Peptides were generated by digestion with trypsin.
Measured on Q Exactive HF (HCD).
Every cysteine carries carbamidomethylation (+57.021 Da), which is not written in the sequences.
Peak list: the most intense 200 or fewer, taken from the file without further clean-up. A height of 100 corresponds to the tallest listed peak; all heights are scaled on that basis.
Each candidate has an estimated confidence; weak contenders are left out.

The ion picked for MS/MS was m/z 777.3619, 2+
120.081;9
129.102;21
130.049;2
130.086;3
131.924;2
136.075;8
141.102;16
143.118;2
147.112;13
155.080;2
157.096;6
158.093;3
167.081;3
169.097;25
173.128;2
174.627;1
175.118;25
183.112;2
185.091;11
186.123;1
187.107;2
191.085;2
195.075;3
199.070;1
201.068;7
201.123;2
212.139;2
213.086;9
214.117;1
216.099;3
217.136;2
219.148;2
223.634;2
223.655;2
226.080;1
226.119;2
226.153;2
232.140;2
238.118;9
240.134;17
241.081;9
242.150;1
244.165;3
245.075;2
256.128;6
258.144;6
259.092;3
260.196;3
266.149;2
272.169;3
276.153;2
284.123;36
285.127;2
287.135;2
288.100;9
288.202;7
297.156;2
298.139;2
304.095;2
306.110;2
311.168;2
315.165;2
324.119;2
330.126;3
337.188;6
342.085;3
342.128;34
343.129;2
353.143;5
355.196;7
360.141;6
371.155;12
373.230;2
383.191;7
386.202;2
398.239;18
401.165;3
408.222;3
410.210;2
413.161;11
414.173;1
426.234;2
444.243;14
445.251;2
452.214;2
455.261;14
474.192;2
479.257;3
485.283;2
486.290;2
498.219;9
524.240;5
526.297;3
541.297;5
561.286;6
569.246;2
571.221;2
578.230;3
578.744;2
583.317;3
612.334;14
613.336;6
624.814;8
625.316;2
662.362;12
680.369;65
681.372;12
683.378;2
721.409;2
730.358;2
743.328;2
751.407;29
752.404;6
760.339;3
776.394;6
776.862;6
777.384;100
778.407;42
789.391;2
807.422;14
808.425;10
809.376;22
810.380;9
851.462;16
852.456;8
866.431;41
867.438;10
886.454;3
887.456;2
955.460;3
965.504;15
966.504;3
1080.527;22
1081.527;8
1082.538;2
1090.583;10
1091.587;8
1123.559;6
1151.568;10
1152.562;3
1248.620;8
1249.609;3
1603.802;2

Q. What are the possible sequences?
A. MSSPADVDAPGAGPGPK [99%]

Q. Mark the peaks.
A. 129.102: y1-H2O; 130.086: y1-NH3; 147.112: y1; 191.085: a2; 201.068: b2-H2O; 226.119: int. APG; 226.153: y2-H2O; 238.118: int. SPA-H2O; 244.165: y2; 256.128: int. SPA; 284.123: int. PAD; 285.127: int. PAD iso1; 288.100: b3-H2O; 297.156: int. APGA; 306.110: b3; 330.126: int. DVD; 371.155: int. SPAD; 383.191: int. PADV; 398.239: y4; 401.165: int. ADVD; 455.261: y5; 498.219: int. PADVD; 526.297: y6; 571.221: b6-H2O; 583.317: y7; 624.814: y14++; 625.316: y14++ iso1; 680.369: y8; 681.372: y8 iso1; 751.407: y9; 752.404: y9 iso1; 866.431: y10; 867.438: y10 iso1; 965.504: y11; 966.504: y11 iso1; 1080.527: y12; 1081.527: y12 iso1; 1082.538: y12 iso2; 1151.568: y13; 1152.562: y13 iso1; 1248.620: y14